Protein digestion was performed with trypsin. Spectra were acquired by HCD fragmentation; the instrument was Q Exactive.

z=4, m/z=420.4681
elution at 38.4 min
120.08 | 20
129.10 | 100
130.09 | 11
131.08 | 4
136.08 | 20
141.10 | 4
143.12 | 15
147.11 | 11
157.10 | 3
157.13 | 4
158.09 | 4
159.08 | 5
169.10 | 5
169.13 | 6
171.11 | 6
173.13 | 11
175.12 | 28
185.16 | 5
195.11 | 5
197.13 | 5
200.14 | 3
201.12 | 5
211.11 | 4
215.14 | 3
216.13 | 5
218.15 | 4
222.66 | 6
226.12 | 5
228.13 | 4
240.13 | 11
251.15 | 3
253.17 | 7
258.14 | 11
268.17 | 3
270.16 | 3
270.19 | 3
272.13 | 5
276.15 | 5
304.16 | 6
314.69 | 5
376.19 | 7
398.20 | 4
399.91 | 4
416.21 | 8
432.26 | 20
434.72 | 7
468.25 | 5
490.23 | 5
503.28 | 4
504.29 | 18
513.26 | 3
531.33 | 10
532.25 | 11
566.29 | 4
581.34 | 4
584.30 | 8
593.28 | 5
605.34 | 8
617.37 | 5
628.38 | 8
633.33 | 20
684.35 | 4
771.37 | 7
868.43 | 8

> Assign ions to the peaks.
147.11 [y1 +K]; 276.15 [y2 +E]; 684.35 [y5 +HRD]; 771.37 [y6 +S]; 868.43 [y7 +P]; 434.72 [y7^2+]; 159.08 [b2 +AS]; 416.21 [b4 +KE]; 513.26 [b5 +P]; 584.30 [b6 +A]; 129.10 [y1-H2O]; 130.09 [y1-NH3]; 258.14 [y2-H2O]; 490.23 [y8-NH3^2+]; 398.20 [b4-H2O]; 566.29 [b6-H2O]; 131.08 [a2]

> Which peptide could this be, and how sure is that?
ASKEPAVQPSHRDEK
Confidence in the match: 99%
Competing matches: nothing close
Likely co-fragmented peptide: LRFSEPVKER, 3+, precursor 420.91. Ions: 175.12 [y1]; 270.19 [b2]; 304.16 [y2]; 432.26 [y3]; 504.29 [b4]; 628.38 [y5]; 633.33 [b5]